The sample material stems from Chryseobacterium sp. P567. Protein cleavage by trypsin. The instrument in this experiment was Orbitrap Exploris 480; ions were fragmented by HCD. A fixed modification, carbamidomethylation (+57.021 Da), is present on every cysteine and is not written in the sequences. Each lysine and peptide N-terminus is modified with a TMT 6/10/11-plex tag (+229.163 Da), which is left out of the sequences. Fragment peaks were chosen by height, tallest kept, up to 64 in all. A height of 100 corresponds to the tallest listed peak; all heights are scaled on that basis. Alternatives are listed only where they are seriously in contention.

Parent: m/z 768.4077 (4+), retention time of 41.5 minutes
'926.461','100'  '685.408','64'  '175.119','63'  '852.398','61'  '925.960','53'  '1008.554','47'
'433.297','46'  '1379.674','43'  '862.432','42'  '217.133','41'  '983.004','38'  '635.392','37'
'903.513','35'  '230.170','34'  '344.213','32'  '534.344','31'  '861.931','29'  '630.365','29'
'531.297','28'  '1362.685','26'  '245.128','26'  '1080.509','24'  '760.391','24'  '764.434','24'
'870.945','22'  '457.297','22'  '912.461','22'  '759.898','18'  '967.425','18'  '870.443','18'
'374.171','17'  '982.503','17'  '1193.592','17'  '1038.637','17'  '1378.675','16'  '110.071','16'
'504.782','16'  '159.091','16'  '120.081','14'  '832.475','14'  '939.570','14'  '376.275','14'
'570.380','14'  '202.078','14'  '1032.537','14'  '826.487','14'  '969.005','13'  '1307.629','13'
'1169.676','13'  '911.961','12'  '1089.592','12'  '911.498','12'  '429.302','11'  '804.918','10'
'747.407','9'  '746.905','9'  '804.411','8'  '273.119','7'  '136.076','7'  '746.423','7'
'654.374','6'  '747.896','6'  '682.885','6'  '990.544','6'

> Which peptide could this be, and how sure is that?
1. SVDVPVLVMHGEDDQIVPFETTGK (confident, 99%)

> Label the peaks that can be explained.
- 110.071: imm. H
- 120.081: imm. F
- 230.170: whole tag
- 374.171: internal PFE
- 376.275: y1+
- 433.297: y2+
- 504.782: y7++
- 531.297: b3+
- 534.344: y3+
- 630.365: b4+
- 635.392: y4+
- 746.423: y5-H2O+
- 746.905: b12++
- 747.407: y5-NH3+
- 764.434: y5+
- 804.411: b13++
- 804.918: b13++ M+1
- 826.487: b6+
- 861.931: b14++
- 862.432: b14++ M+1
- 911.498: y6+
- 925.960: b15++
- 926.461: b15++ M+1
- 939.570: b7+
- 982.503: b16++
- 983.004: b16++ M+1
- 990.544: y7-H2O+
- 1008.554: y7+
- 1038.637: b8+
- 1169.676: b9+